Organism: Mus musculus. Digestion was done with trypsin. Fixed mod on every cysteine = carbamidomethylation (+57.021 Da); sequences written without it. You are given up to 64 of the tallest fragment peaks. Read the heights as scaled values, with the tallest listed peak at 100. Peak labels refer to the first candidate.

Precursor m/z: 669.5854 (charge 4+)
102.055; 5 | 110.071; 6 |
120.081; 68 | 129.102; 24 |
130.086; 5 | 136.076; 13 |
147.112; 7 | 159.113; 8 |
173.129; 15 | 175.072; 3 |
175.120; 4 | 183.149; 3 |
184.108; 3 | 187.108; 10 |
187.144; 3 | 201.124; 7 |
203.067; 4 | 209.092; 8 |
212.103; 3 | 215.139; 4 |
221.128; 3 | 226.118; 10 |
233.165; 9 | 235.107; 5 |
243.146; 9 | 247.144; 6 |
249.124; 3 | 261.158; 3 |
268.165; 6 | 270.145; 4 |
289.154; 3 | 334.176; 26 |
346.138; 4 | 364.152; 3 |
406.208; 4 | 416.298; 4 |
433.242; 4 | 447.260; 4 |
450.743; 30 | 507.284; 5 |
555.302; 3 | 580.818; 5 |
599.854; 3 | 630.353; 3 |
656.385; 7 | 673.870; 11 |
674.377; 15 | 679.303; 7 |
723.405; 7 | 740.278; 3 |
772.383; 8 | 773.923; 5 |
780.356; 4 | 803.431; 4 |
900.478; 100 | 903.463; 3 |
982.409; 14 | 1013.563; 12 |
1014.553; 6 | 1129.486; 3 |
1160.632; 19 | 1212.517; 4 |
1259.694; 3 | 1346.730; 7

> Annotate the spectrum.
y1 +K	147.112
y3 +LR	416.298
y5 +EE	674.377
y6 +E	803.431
y7 +P	900.478
y7²⁺	450.743
y8 +I	1013.563
y8²⁺	507.284
y9 +F	1160.632
y9²⁺	580.818
y10 +V	1259.694
y10²⁺	630.353
y11 +S	1346.730
y11²⁺	673.870
y12²⁺ +V	723.405
y13²⁺ +T	773.923
b2 +NK	243.146
b3 +Y	406.208
b6 +GSE	679.303
b7 +T	780.356
b9 +SD	982.409
b10 +F	1129.486
y1-H2O	129.102
y1-NH3	130.086
b2-NH3	226.118
b11-H2O	1212.517
internal VS-CO	159.113
internal TV-CO	173.129
internal SD-CO	175.072
internal VS	187.108
internal TV	201.124
internal SD	203.067
internal FT-CO	221.128
internal FI-CO	233.165
internal VF	247.144
internal FT	249.124
internal FI	261.158
internal SVF	334.176
internal DFT-H2O	346.138
internal DFT	364.152
internal VSVF	433.242
internal SVFI	447.260
immonium E	102.055
immonium F	120.081
immonium Y	136.076

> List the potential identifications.
NKYGSETSDFTVSVFIPEEELRK
Confidence: 99%
Runners-up: n/a